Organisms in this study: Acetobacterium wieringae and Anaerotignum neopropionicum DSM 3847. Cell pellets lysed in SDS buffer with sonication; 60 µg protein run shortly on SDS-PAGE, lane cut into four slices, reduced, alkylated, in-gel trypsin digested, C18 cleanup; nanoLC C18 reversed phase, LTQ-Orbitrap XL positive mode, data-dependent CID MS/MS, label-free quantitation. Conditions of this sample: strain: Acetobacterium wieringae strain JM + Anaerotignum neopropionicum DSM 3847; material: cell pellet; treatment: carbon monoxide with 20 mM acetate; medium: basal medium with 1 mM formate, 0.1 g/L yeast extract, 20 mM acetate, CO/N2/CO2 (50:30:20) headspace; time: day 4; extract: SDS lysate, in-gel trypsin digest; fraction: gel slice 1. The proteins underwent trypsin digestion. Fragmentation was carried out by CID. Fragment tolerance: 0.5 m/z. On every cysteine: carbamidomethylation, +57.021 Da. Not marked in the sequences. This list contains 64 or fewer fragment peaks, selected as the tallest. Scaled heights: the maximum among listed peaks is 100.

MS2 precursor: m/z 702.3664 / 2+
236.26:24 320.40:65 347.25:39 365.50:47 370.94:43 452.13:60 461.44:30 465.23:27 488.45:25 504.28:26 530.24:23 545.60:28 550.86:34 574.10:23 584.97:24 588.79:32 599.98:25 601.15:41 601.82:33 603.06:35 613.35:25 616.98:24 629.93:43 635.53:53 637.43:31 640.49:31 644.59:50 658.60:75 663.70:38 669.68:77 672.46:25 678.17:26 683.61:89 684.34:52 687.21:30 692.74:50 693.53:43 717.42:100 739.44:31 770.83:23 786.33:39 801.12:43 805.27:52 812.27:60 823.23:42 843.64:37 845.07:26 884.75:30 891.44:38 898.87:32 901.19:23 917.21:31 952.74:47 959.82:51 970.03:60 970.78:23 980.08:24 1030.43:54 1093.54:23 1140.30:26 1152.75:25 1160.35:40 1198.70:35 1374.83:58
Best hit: ISDEEITEIVQK
Confidence: 98%
Calculated mass: 1402.7191 Da; Bond coverage: 4 of 11; From protein: S-adenosylmethionine synthase (metK, A0A136WBY3); Residues: 330-341; Organism: Anaerotignum neopropionicum; Residues whose order the peaks leave open: I1-E4, T7-I9, V10-K12
Ion assignments: 717.42 -> y6, 1030.43 -> b9, 959.82 -> y8, 687.21 -> b6, 574.10 -> b5